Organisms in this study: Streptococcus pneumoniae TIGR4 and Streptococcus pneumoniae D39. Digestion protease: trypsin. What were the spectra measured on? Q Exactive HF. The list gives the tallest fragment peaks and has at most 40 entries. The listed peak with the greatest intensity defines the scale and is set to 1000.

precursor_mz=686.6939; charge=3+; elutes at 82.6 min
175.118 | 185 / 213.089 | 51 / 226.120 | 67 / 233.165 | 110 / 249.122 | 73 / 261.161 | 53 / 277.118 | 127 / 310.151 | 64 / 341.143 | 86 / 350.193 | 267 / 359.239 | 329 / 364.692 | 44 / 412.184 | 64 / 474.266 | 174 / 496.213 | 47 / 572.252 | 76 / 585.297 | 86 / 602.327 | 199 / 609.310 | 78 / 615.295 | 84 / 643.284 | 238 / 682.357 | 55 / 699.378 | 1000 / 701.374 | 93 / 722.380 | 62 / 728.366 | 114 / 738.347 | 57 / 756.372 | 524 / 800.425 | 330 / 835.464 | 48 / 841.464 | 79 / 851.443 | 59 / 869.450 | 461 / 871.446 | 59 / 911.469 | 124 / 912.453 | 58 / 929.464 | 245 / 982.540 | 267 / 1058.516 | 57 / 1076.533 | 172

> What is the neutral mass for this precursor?
First m/z − 1.00728, then × 3: 2057.060 Da.

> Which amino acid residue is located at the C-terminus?
Arginine, written R.

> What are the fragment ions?
699.378 y6+ | 756.372 b7+ | 869.450 b8+ | 800.425 y7+ | 359.239 y3+ | 350.193 y6++ | 982.540 b9+ | 929.464 y8+ | 643.284 b6+ | 602.327 y5+ | 175.118 y1+ | 474.266 y4+ | 1076.533 y9+ | 277.118 int(FE) | 911.469 y8-H2O+ | 233.165 int(LF-CO) | 341.143 int(PQD) | 585.297 y5-NH3+ | 572.252 b5+ | 249.122 int(FE-CO) | 226.120 int(PQ) | 412.184 int(PQDA) | 310.151 int(THA) | 851.443 b8-H2O+ | 912.453 y8-NH3+ | 738.347 b7-H2O+ | 1058.516 y9-H2O+ | 682.357 y6-NH3+ | 261.161 int(LF)

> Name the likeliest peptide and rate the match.
FGETHALILFETPQDALR
Estimated probability: 0.98
Other contenders: none close

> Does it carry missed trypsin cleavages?
None were missed.

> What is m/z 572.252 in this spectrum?
The ion b5+ gives the peak at m/z 572.252; it corresponds to the first 5 residues (FGETH), charge 1+.

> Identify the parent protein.
PTS system mannose-specific EIIAB component (manL, A0A0H2ZLY8, Streptococcus pneumoniae), residues 240 to 257.

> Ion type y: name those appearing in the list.
y1, y3, y4, y5, y6, y7, y8 and y9.